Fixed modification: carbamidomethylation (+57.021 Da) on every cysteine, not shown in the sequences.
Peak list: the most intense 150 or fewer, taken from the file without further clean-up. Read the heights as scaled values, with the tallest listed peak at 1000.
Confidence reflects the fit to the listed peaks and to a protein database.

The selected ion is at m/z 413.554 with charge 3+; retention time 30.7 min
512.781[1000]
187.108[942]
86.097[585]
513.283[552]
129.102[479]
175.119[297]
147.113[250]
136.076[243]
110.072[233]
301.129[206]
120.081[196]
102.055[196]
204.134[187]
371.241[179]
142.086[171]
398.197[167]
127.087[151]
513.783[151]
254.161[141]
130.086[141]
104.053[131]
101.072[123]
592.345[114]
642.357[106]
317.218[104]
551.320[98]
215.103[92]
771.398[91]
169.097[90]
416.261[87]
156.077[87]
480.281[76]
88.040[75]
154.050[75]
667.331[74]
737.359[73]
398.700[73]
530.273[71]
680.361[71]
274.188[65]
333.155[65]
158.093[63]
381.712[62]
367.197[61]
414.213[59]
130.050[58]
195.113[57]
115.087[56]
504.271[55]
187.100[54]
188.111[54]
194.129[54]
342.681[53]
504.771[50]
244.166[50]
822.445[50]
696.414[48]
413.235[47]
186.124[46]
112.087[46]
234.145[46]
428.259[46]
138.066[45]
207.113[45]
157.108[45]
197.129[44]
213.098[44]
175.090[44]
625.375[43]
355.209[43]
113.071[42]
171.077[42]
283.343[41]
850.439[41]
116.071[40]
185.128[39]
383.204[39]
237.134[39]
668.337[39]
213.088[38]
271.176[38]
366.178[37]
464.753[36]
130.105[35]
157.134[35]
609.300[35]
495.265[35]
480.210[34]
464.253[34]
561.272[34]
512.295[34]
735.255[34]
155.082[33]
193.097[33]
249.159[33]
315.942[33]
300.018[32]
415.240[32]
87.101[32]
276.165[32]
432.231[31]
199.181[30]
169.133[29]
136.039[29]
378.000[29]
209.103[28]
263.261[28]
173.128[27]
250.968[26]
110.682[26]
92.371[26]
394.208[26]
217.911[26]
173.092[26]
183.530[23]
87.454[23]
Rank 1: DVPREPEQLR (confidence 98%)
Theoretical neutral mass: 1237.6415 Da
Intensity explained: 43%
Protein's organism: Dicentrarchus labrax
Neutral mass: 1237.640 Da
Peak labels:
imm(L/I)	86.097
imm(L/I) iso1	87.101
a1	88.040
imm(Q)	101.072
imm(E)	102.055
imm(R-NH3)	112.087
y1-H2O	157.108
y1-NH3	158.093
y1	175.119
a2	187.108
a2 iso1	188.111
b2	215.103
y2-NH3	271.176
int(PRE)	383.204
y3	416.261
y7^2	464.253
y7^2 iso1	464.753
y8-NH3^2	504.271
y8-NH3^2 iso1	504.771
y8^2	512.781
y8^2 iso1	513.283
y8^2 iso2	513.783
int(PREPE)	609.300
y5	642.357
int(PREPEQ)	737.359
y6	771.398
Probable second peptide in the scan: MKETAEAYLGK, charge 3, m/z 414.21; its peaks: y1 147.113, y2 204.134, y3 317.218, y4 480.281, y5 551.320, b5 561.272, y6 680.361

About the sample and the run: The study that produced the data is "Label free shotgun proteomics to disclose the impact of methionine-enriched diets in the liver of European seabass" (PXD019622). Sample species: Dicentrarchus labrax. Sample details: material: liver; time: 85 days of feeding. Protease used: trypsin. The instrument used was Q Exactive.